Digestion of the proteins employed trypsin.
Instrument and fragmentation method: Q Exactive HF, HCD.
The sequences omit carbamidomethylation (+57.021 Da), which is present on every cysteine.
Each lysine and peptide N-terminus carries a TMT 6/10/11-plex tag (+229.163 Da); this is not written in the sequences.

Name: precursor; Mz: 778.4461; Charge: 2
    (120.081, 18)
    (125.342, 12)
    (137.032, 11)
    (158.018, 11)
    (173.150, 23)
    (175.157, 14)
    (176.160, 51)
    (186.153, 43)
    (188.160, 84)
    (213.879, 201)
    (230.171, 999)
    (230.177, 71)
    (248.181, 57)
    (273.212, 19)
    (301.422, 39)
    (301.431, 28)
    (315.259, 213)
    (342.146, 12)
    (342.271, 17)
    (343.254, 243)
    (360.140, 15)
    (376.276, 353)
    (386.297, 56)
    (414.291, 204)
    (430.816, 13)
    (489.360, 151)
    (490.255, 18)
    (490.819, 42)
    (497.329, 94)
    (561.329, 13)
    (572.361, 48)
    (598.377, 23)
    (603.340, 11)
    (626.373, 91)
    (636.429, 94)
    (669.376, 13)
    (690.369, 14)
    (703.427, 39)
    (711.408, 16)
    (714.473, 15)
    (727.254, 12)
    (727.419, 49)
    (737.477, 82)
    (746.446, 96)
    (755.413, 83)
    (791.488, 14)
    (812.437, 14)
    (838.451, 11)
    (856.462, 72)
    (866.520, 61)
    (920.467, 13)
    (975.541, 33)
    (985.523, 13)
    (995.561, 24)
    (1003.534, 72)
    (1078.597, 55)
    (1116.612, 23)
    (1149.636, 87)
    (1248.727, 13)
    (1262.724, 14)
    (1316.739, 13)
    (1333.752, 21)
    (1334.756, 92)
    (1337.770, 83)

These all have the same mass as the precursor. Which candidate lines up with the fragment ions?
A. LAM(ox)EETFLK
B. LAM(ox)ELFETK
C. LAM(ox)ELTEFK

Answer: A, LAM(ox)EETFLK. The number of matched b and y ions is 11 for A, 7 for B and 7 for C.

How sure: near certain
Assignments: immonium F = 120.081, intact tag = 230.171, a_1 = 315.259, b_1 = 343.254, int. EET = 360.140, y_1 = 376.276, a_2 = 386.297, b_2 = 414.291, y_2 = 489.360, b_3-CH4SO = 497.329, b_3 = 561.329, b_4-CH4SO = 626.373, y_3 = 636.429, b_4 = 690.369, y_4 = 737.477, precursor-CH4SO^2 = 746.446, b_5-CH4SO = 755.413, b_6-CH4SO = 856.462, y_5 = 866.520, b_6 = 920.467, y_6 = 995.561, b_7-CH4SO = 1003.534, y_7-CH4SO = 1078.597, b_8-CH4SO = 1116.612, y_8-CH4SO = 1149.636